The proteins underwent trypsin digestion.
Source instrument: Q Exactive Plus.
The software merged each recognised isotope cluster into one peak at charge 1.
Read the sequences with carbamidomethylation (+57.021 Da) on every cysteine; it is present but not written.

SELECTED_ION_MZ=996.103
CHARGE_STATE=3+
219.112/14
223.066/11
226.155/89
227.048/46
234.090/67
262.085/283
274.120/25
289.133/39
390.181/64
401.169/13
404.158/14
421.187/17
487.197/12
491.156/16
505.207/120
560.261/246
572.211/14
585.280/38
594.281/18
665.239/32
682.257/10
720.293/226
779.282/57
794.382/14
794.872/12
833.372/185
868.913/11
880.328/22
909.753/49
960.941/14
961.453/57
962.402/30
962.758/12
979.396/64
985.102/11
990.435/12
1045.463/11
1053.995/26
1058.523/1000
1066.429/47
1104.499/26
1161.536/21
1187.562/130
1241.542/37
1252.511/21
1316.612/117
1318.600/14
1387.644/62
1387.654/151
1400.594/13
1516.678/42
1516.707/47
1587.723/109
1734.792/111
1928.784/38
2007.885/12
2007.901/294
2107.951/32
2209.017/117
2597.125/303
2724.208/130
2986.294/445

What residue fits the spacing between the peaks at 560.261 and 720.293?
The match is cysteine (C) with carbamidomethylation: gap 160.032, residue mass 160.031.

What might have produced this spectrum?
TCKDCNTVSWFAEAEEPKLCPQCR (0.99)

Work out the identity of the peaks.
* 560.261 = y4+
* 720.293 = y5+
* 833.372 = y6+
* 1058.523 = y8+
* 1187.562 = y9+
* 594.281 = y9++
* 1316.612 = y10+
* 1387.644 = y11+
* 1516.678 = y12+
* 1587.723 = y13+
* 1734.792 = y14+
* 960.941 = y15++
* 2007.901 = y16+
* 1053.995 = y17++
* 1104.499 = y18++
* 1161.536 = y19++
* 1241.542 = y20++
* 2597.125 = y21+
* 262.085 = b2+
* 390.181 = b3+
* 505.207 = b4+
* 665.239 = b5+
* 779.282 = b6+
* 880.328 = b7+
* 979.396 = b8+
* 1066.429 = b9+
* 1252.511 = b10+
* 1928.784 = b16+
* 585.280 = y9-H2O++
* 1045.463 = y17-NH3++
* 487.197 = b4-H2O+
* 234.090 = a2+
* 990.435 = precursor-NH3+++
* 2986.294 = precursor+
* 219.112 = int FA
* 226.155 = int PK
* 274.120 = int SW
* 289.133 = int CK
* 401.169 = int AEAE
* 404.158 = int CKD
* 421.187 = int SWF
* 491.156 = int DCNT

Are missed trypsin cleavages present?
Cleavage did not occur after K3 and K18; the total is 2.